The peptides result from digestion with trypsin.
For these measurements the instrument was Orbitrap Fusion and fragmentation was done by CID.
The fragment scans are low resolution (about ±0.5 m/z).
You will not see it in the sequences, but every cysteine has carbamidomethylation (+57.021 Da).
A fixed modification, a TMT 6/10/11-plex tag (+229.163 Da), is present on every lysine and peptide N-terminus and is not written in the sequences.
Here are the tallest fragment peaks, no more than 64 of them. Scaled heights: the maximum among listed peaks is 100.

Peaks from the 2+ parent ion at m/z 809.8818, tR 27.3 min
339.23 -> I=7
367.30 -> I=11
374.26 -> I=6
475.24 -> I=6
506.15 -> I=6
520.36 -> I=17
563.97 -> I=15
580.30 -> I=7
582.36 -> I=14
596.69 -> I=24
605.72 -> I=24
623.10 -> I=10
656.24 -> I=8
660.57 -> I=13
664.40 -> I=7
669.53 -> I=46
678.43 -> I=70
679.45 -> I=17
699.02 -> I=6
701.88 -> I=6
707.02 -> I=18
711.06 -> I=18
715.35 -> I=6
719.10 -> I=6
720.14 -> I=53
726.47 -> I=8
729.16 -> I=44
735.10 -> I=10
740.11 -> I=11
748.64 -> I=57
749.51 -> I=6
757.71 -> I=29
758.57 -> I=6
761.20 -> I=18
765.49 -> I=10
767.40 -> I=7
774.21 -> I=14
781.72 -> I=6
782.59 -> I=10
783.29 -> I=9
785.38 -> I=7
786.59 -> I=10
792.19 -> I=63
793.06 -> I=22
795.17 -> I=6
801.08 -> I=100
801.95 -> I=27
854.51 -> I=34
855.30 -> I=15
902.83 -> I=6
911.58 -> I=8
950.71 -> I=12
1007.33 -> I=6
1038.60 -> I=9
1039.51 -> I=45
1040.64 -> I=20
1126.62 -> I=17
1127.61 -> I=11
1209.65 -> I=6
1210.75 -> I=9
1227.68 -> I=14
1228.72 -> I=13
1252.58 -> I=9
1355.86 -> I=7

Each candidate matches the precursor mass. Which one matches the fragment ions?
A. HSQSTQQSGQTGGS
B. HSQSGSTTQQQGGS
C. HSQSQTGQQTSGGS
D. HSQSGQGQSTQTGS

Option D, HSQSGQGQSTQTGS. For the b and y ions, the match counts are 8 for A, 8 for B, 8 for C and 19 for D.

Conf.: 99%
Peak identities:
- a(1)+, 339.23
- b(1)+, 367.30
- y(4)-H2O+, 374.26
- y(5)-H2O+, 475.24
- b(8)++, 520.36
- b(9)++, 563.97
- y(6)+, 580.30
- b(3)+, 582.36
- b(4)+, 669.53
- b(11)++, 678.43
- b(5)+, 726.47
- b(12)++, 729.16
- y(8)+, 765.49
- precursor-H2O++, 801.08
- b(6)+, 854.51
- b(7)+, 911.58
- b(8)+, 1039.51
- b(8)+ 13C, 1040.64
- b(9)+, 1126.62
- b(9)+ 13C, 1127.61
- b(10)-H2O+, 1209.65
- b(10)+, 1227.68
- b(10)+ 13C, 1228.72
- y(13)+, 1252.58
- b(11)+, 1355.86